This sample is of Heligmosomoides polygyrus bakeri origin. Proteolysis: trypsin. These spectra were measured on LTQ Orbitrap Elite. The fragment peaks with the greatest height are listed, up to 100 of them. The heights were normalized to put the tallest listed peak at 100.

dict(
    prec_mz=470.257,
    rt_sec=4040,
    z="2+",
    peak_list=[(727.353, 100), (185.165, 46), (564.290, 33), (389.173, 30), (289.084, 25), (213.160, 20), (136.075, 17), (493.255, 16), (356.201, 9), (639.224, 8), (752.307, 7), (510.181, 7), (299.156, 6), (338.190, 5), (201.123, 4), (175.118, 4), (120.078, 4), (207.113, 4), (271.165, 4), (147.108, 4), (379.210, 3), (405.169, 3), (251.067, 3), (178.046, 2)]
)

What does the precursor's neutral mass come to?
(m/z − 1.00728) × 2 = 938.499 Da.

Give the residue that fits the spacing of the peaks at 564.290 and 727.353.
Peak-to-peak difference 163.063; matches tyrosine (Y), residue mass 163.063.

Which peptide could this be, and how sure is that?
* VLYANGFR (99%)

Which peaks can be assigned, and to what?
120.078 [imm. F]; 136.075 [imm. Y]; 175.118 [y1]; 185.165 [a2]; 213.160 [b2]; 379.210 [y3]; 493.255 [y4]; 564.290 [y5]; 727.353 [y6]

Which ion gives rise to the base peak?
m/z 727.353, ion y6, the last 6 residues (YANGFR), charge 1+.

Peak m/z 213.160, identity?
The ion b2 gives the peak at m/z 213.160; it corresponds to the first 2 residues (VL), charge 1+.

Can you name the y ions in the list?
y1, y3, y4, y5 and y6.